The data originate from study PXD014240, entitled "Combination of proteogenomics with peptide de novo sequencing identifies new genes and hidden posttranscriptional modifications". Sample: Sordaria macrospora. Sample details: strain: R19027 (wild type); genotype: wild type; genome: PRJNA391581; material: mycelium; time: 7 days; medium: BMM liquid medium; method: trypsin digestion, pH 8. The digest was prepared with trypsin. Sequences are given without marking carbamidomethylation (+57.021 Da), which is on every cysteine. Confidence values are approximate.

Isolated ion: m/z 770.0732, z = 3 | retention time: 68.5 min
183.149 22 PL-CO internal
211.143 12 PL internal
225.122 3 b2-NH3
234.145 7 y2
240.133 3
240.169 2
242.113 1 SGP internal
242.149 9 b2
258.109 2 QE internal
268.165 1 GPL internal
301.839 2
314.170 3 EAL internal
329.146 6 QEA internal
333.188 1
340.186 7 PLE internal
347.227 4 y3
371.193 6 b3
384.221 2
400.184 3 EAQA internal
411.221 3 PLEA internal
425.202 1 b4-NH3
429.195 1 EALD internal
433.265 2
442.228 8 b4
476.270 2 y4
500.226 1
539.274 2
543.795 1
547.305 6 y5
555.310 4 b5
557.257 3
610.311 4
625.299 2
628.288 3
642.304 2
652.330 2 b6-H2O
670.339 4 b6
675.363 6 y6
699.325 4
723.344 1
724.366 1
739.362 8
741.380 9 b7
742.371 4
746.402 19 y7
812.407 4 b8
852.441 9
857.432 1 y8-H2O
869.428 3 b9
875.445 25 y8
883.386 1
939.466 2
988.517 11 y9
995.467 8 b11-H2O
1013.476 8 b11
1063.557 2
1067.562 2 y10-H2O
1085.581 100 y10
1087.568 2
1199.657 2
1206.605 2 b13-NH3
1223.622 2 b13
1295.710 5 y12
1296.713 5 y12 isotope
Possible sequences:
1. IQEALDAAGSGPLPLEAQAEISK 0.99
Mods: none
Elemental formula: C100H166N26O36
Monoisotopic mass: 2307.1958 Da
Mass error: +0.9 ppm
Intensity explained: 83%
From protein: THOC5 protein (SMACR_02959, A0A8S8ZX93)
Residues: 33-55
Organism: Sordaria macrospora